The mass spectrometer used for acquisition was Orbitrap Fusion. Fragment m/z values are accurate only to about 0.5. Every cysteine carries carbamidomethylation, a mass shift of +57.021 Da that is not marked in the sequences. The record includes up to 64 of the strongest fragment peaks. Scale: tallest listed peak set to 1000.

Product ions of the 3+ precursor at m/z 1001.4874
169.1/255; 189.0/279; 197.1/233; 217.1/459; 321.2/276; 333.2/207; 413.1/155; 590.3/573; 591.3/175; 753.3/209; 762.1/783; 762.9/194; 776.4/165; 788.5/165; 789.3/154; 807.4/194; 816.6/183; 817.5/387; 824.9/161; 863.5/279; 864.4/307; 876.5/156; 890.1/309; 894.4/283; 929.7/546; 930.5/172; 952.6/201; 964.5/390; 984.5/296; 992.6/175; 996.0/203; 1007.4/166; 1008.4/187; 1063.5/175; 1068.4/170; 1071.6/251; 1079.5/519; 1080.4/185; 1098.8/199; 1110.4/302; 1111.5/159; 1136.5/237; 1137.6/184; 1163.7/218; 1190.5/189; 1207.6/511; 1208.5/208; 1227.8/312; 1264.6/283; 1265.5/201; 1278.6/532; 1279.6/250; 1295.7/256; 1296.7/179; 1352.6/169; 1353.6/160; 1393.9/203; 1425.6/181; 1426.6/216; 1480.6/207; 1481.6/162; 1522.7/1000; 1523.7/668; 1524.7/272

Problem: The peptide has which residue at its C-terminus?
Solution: Lysine (K)

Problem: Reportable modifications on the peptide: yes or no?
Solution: Yes, list a heavy SILAC label on K5, a heavy SILAC label on R26 and a heavy SILAC label on K27.

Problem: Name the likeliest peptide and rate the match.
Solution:
  SEPVK[+8.0142]EESSELEQPFAQDTSSVGPDR[+10.0083]K[+8.0142] 99%

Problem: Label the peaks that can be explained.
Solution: 189.0 is a2+ | 217.1 is b2+ | 321.2 is y2+ | 413.1 is b4+ | 590.3 is y5+ | 591.3 is y5+ isotope | 762.1 is y14++ | 776.4 is y7+ | 807.4 is b7+ | 863.5 is y8+ | 864.4 is y23+++ | 890.1 is y16++ or b16-NH3++ | 894.4 is b8+ | 929.7 is y25+++ | 964.5 is y9+ | 1079.5 is y10+ | 1080.4 is y10+ isotope | 1098.8 is y20++ | 1110.4 is b10+ | 1111.5 is b10+ isotope | 1190.5 is y11-NH3+ | 1207.6 is y11+ | 1208.5 is y11+ isotope | 1227.8 is y22++ | 1278.6 is y12+ | 1279.6 is y12+ isotope | 1295.7 is y23++ | 1352.6 is b12+ | 1353.6 is b12+ isotope | 1393.9 is y25++ | 1425.6 is y13+ | 1480.6 is b13+ | 1481.6 is b13+ isotope | 1522.7 is y14+ | 1523.7 is y14+ isotope